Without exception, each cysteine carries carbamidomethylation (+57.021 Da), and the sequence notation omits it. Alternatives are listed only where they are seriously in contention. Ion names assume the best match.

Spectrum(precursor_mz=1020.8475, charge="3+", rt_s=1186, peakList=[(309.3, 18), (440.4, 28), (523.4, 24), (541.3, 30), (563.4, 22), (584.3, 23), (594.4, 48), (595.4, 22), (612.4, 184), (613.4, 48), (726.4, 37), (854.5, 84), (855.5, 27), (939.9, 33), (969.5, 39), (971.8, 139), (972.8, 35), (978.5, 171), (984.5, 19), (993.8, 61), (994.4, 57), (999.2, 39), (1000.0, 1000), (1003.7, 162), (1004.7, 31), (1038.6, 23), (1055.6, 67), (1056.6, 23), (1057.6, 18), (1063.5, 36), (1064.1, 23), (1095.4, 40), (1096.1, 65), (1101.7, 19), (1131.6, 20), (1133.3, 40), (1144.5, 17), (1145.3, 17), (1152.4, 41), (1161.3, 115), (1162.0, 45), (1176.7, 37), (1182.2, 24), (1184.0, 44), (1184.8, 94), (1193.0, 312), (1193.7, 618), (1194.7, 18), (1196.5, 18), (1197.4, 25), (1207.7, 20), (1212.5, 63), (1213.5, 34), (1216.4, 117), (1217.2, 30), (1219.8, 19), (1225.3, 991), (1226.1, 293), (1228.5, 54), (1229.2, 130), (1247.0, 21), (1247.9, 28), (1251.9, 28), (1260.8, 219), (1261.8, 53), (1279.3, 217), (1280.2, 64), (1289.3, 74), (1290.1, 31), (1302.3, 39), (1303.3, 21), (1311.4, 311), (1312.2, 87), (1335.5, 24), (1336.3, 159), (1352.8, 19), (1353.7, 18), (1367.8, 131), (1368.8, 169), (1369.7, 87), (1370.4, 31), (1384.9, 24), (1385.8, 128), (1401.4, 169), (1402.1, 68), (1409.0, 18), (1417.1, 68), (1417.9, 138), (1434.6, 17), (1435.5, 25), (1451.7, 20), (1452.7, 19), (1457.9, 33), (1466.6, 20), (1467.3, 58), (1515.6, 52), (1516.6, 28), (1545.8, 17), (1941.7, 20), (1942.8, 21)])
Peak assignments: 1225.3 = y22++, 1311.4 = y24++, 1260.8 = y23++, 612.4 = b6, 978.5 = y27+++, 1401.4 = b26++, 1368.8 = y12, 1003.7 = y17++, 1367.8 = y25++, 1216.4 = y22-H2O++ or y22-NH3++, 1369.7 = y12 iso1, 854.5 = y7, 1055.6 = b11, 1212.5 = y10, 1515.6 = y13, 594.4 = b6-H2O, 613.4 = b6 iso1, 1133.3 = y20++, 969.5 = y8, 726.4 = y6, 1176.7 = y21++, 1213.5 = y10 iso1, 541.3 = b5, 1516.6 = y13 iso1, 440.4 = b4, 855.5 = y7 iso1, 523.4 = b5-H2O, 1038.6 = b11-NH3, 1056.6 = b11 iso1, 563.4 = y5
Candidates, best first: {"KVVITAPSSTAPM[Oxidation]FVM[Oxidation]GVNEDKYTSDLK": "very strong, 98%"}
Modified residues: oxidation on M13 and oxidation on M16
Mass error: +0.4 ppm
Matched intensity: 40%
Bond coverage: 16 of 27
Neutral mass: 3059.521 Da

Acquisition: Species sampled: Saccharomyces cerevisiae. Sample conditions: material: cell extract; extract: biotin switch avidin pull-down, SDS-PAGE, trypsin digest. Proteolytic enzyme: trypsin. Setup: LTQ Orbitrap XL, CID. The fragment scans are low resolution (about ±0.5 m/z).